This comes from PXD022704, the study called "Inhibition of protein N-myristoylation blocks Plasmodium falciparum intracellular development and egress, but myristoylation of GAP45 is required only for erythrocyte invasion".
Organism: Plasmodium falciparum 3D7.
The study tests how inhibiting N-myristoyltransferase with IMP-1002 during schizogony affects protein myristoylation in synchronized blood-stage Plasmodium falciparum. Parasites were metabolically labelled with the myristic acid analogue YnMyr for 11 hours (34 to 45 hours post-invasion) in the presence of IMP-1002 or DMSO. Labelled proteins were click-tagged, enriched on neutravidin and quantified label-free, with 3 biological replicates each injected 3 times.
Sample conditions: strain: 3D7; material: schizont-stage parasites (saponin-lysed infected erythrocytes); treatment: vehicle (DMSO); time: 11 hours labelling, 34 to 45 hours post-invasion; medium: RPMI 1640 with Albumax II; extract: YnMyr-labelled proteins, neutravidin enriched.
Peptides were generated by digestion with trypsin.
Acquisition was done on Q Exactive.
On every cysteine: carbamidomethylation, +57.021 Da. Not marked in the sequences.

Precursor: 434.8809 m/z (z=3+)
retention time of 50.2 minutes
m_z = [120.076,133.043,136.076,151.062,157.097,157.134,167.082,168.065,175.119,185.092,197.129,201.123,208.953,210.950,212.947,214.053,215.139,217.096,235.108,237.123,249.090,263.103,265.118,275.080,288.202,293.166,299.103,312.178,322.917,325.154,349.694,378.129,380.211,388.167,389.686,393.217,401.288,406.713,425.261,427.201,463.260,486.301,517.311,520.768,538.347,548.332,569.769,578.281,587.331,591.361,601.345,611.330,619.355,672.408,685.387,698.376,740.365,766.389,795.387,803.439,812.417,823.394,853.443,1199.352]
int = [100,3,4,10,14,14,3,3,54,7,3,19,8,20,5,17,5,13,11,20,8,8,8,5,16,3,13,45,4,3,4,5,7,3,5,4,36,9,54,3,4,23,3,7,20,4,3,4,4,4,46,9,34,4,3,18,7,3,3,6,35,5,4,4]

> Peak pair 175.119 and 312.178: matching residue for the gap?
Difference 137.059, in line with histidine (H) (residue mass 137.059).

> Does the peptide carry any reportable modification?
Yes. What should be reported: deamidation on N2.

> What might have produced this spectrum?
FN(+0.98)DINCILHR (confident)

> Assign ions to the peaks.
175.119 → y1
425.261 → y3
312.178 → y2
812.417 → y6
538.347 → y4
698.376 → y5
235.108 → a2
406.713 → y6^2
263.103 → b2
520.768 → y8^2
378.129 → b3
349.694 → y5^2
578.281 → y9^2
463.260 → y7^2
133.043 → immonium C(cam)
388.167 → int INC
795.387 → y6-NH3
569.769 → y9-NH3^2

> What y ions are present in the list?
y1, y2, y3, y4, y5, y6, y7, y8 and y9.

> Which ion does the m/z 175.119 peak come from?
What appears at m/z 175.119 is y1, namely the last residue (R), charge 1+.

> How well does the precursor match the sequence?
Theory gives m/z 434.8802; the error is then +1.7 ppm.

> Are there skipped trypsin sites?
Count: 0.